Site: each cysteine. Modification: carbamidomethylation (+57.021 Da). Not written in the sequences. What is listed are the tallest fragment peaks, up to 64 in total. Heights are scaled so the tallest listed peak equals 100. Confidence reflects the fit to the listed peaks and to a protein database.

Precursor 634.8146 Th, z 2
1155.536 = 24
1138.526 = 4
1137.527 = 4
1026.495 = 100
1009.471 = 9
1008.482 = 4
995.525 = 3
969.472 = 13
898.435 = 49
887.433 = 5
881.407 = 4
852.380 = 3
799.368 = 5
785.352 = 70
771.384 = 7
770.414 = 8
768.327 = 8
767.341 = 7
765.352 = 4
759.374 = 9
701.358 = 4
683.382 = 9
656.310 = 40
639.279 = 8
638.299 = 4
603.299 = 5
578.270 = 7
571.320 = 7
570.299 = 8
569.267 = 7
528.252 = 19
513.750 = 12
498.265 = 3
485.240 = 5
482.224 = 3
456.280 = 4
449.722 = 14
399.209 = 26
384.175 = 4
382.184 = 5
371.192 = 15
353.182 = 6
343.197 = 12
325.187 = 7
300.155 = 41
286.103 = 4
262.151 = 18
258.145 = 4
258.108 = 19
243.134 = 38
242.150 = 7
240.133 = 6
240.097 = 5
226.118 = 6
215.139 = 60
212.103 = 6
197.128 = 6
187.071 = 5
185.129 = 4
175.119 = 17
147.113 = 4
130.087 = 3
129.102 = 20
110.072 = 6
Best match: LEGALEQEHSR
Estimated probability: 99%
Competing matches: none close
Mods: none
Share of listed intensity explained: 82%
Peak assignments:
1026.50 y(9)
785.35 y(6)
215.14 a(2)
898.44 y(7)
300.16 b(3)
656.31 y(5)
243.13 b(2)
399.21 y(3)
1155.54 y(10)
528.25 y(4)
258.11 EQ internal
262.15 y(2)
175.12 y(1)
371.19 b(4)
449.72 y(7)(2+)
969.47 y(8)
513.75 y(9)(2+)
343.20 a(4)
1009.47 y(9)-NH3
639.28 y(5)-NH3
768.33 y(6)-NH3
242.15 GAL internal
767.34 y(6)-H2O
569.27 y(10)-H2O(2+)
578.27 y(10)(2+)
353.18 b(4)-H2O
110.07 imm H
485.24 y(8)(2+)
187.07 EG internal
240.10 EQ-H2O internal
382.18 y(3)-NH3
1008.48 y(9)-H2O
1138.53 y(10)-H2O iso1
1137.53 y(10)-H2O
881.41 y(7)-NH3
384.18 y(6)-H2O(2+)
638.30 y(5)-H2O
185.13 AL internal

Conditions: Sample source (organism): Homo sapiens. Experimental condition: clinical group: histologically normal; time: adult; material: platelets; extract: SDS-PAGE gel protein fractionation; method: gel fractionation, LTQ Orbitrap Elite; fraction: 05. The spectra were recorded with HCD fragmentation.